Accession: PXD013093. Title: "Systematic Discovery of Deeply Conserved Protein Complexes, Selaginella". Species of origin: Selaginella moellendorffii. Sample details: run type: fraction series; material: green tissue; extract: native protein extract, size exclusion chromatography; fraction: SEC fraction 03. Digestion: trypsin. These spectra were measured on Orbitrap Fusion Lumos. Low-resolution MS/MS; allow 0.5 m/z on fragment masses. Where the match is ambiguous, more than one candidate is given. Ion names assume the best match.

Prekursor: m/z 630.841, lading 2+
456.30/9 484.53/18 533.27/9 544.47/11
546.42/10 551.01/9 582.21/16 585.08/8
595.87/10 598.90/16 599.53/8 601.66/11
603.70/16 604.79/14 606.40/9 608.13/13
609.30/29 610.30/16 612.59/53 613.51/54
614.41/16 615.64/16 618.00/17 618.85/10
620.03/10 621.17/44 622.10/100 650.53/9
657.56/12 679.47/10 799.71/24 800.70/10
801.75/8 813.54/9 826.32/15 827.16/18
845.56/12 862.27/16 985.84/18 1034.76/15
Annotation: precursor-H2O++ 622.10, y7 799.71, y9 985.84, b8 845.56, y5 657.56, y4 544.47, y7 iso1 800.70, b5 533.27
Call: M(ox)QSVAALQIQR (0.99)
Mods: oxidation on M1; Formula: C52H93N17O17S; Monoisotopic mass: 1259.6656 Da; Explained intensity: 27%; Bonds covered: 6 of 10; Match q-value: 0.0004; Observed mass: 1259.667 Da